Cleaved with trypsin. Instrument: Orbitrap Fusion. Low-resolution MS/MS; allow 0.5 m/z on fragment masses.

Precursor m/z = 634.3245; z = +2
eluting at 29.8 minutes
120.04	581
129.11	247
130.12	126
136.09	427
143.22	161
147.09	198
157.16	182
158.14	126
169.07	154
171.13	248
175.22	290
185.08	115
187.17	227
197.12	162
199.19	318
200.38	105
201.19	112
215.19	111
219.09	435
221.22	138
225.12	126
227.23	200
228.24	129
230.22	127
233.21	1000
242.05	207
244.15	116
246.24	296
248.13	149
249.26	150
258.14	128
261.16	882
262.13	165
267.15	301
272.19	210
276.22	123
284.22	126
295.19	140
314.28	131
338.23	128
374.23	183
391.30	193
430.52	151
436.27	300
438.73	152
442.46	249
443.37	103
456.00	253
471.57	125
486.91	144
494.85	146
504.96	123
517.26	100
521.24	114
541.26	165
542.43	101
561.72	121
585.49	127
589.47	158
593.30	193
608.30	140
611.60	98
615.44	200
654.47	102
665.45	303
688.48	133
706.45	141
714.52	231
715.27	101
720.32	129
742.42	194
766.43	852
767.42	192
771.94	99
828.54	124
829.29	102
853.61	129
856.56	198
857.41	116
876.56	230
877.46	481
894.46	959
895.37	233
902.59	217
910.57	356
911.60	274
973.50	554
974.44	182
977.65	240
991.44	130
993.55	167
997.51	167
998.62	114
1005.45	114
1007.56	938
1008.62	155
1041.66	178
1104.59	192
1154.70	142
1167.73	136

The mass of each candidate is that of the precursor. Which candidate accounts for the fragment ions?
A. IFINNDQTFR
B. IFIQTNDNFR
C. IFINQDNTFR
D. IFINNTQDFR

B
Compare the matched b and y ions: 6 for A, 9 for B, 6 for C and 6 for D.

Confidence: 99%
Peaks accounted for: a2 at 233.21, y7 at 894.46, y8 at 1007.56, b2 at 261.16, y6 at 766.43, imm. F at 120.04, y7-NH3 at 877.46, y5 at 665.45, y3 at 436.27, y1 at 175.22, y7 M+1 at 895.37, y6 M+1 at 767.42, b3 at 374.23, y1-H2O at 157.16, y8 M+1 at 1008.62, y9 at 1154.70